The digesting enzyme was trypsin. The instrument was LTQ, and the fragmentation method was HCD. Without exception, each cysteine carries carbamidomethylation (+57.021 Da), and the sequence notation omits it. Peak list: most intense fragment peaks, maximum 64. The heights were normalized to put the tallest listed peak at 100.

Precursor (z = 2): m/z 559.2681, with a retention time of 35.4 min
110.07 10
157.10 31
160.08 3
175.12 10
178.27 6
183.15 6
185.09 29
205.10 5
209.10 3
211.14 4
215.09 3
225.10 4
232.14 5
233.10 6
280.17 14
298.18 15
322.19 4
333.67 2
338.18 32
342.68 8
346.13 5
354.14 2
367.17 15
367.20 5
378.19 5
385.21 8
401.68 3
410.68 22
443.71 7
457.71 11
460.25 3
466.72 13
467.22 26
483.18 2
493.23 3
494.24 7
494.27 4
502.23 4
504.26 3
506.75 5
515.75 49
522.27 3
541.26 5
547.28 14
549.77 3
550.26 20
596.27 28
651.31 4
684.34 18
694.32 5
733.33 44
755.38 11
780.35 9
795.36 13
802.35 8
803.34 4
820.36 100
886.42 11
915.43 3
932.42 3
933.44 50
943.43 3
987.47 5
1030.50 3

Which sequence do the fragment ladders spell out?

With m/z 559.2681 and charge 2+, the precursor has a neutral mass of 1116.522 Da.

y ions read from the C-terminal end; the starting point is water plus a proton (19.018):
y1 175.12: +156.10 = R
y2 338.18: +163.06 = Y
y3 467.22: +129.04 = E
y4 596.27: +129.05 = E
y5 733.33: +137.06 = H
y6 820.36: +87.03 = S
y7 933.44: +113.08 = L/I
y8 1030.50: +97.06 = P
From the end of the y ladder to the whole peptide (MH+): 87.03 = S

b-ion ladder, read starting at the N-terminus, from a single proton (1.007):
b2 185.09: +184.08 = maybe P + S; order not shown
b3 298.18: +113.09 = L/I
b4 385.21: +87.03 = S
b5 522.27: +137.06 = H
b6 651.31: +129.04 = E
b7 780.35: +129.04 = E
Beyond the last b ion, up to the whole peptide (MH+, less water): 319.17 = maybe R + Y; order not shown

With a calculated mass of 1116.520 Da, SPLSHEEYR is the matched peptide. These steps cannot tell L from I.

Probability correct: 0.99
Peak assignments: 110.07 immonium H, 157.10 a2, 175.12 y1, 183.15 int(PL-CO), 185.09 b2, 211.14 int(PL), 225.10 int(SH), 280.17 b3-H2O, 298.18 b3, 338.18 y2, 354.14 int(SHE), 367.17 y5^2+, 367.20 b4-H2O, 385.21 b4, 401.68 y6-H2O^2+, 410.68 y6^2+, 467.22 y3, 483.18 int(SHEE), 494.27 a5, 504.26 b5-H2O, 506.75 y8-H2O^2+, 515.75 y8^2+, 522.27 b5, 550.26 prec-H2O^2+, 596.27 y4, 651.31 b6, 733.33 y5, 780.35 b7, 802.35 y6-H2O, 820.36 y6, 915.43 y7-H2O, 933.44 y7, 1030.50 y8
Likely co-fragmented peptide: MTMAHSVEGR (2+, m/z 559.76): 232.14 y2, 233.10 b2, 460.25 y4, 547.28 y5, 684.34 y6, 755.38 y7, 886.42 y8, 987.47 y9